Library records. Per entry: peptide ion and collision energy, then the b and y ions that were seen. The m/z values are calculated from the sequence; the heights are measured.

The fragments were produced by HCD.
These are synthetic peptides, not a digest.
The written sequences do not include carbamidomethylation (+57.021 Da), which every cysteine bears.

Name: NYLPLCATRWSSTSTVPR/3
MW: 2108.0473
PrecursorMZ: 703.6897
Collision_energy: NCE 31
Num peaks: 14
175.119 1 y1
272.172 3 y2
278.114 15 b2
391.198 16 b3
588.810 1 y10^2
674.852 3 y12^2
747.400 1 y7
754.867 10 y13^2
811.409 5 y14^2
834.432 1 y8
859.936 100 y15^2
916.478 23 y16^2
998.009 1 y17^2
1020.511 2 y9

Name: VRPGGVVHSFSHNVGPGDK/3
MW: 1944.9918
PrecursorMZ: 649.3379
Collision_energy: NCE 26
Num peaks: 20
147.113 92 y1
256.177 20 b2
401.738 60 b8^2
416.214 36 y4
445.254 58 b9^2
473.235 71 y5
562.304 45 b11^2
572.304 24 y6
572.773 47 y11^2
641.302 78 y12^2
665.409 100 b7
686.347 45 y7
687.855 66 b13^2
737.389 48 b14^2
765.900 36 b15^2
802.468 41 b8
823.406 35 y8
845.918 36 y17^2
900.450 45 b18^2
1057.506 26 y10

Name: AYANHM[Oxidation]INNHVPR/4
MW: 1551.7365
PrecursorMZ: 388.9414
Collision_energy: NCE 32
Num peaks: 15
175.119 38 y1
208.119 12 y5^3
235.108 17 b2
254.653 27 y4^2
272.172 100 y2
311.675 5 y5^2
368.696 7 y6^2
371.240 68 y3
378.526 11 y9^3
425.238 7 y7^2
498.756 7 y8^2
508.299 30 y4
622.342 14 y5
736.385 17 y6
849.469 16 y7

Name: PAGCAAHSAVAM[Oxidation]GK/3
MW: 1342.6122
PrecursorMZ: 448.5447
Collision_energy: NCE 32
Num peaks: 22
147.113 53 y1
169.097 55 b2
204.134 86 y2
226.119 23 b3
333.145 56 b7^2
351.170 35 y3
376.661 32 b8^2
386.149 20 b4
408.705 37 y8^2
412.179 35 b9^2
422.207 44 y4
457.186 28 b5
461.714 15 b10^2
521.275 38 y5
528.224 49 b6
559.758 16 y11^2
588.268 68 y12^2
623.787 100 y13^2
679.344 75 y7
816.403 45 y8
887.440 19 y9
958.477 26 y10

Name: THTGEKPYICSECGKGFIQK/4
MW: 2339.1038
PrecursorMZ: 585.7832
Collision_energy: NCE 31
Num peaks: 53
147.113 23 y1
239.114 100 b2
268.166 1 y4^2
275.171 9 y2
327.664 1 b6^2
340.162 14 b3
360.724 1 y6^2
376.190 4 b7^2
388.255 4 y3
389.235 3 y7^2
397.183 1 b4
438.537 2 y11^3
457.722 5 b8^2
469.250 12 y8^2
476.232 1 y12^3
514.264 5 b9^2
526.226 9 b5
533.771 2 y9^2
562.937 22 y14^3
577.287 19 y10^2
583.596 1 b15^3
592.345 16 y5
594.279 3 b10^2
602.603 2 b16^3
605.636 5 y15^3
637.795 2 b11^2
651.626 4 b17^3
654.321 7 b6
657.302 21 y11^2
667.657 11 y17^3
689.320 5 b18^3
701.340 59 y18^3
713.844 14 y12^2
720.440 2 y6
732.007 1 b19^3
747.026 1 y19^3
777.462 4 y7
782.332 1 b13^2
795.376 6 y13^2
810.843 2 b14^2
843.903 20 y14^2
874.890 1 b15^2
903.401 1 b16^2
907.950 1 y15^2
914.437 4 b8
937.492 3 y8
976.935 2 b17^2
1000.982 1 y17^2
1027.521 1 b9
1033.477 1 b18^2
1066.535 1 y9
1153.567 3 y10
1313.598 2 y11

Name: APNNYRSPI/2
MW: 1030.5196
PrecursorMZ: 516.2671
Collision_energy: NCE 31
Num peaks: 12
132.102 23 y1
169.097 25 b2
229.155 21 y2
316.187 11 y3
375.201 6 y6^2
480.749 98 y8^2
635.351 26 y5
716.347 9 b6
749.394 56 y6
803.379 10 b7
863.437 100 y7
960.490 15 y8

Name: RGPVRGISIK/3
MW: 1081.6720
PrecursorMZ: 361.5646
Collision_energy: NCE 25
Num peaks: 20
147.113 44 y1
156.095 1 b3^2
214.130 3 b2
259.171 1 y5^2
260.197 2 y2
283.680 5 b5^2
311.183 1 b3
312.190 2 b6^2
337.221 1 y6^2
347.229 2 y3
368.732 11 b7^2
410.251 2 b4
412.248 100 b8^2
435.282 1 y8^2
463.793 2 y9^2
468.791 57 b9^2
517.334 2 y5
823.490 1 b8
869.557 1 y8
926.578 1 y9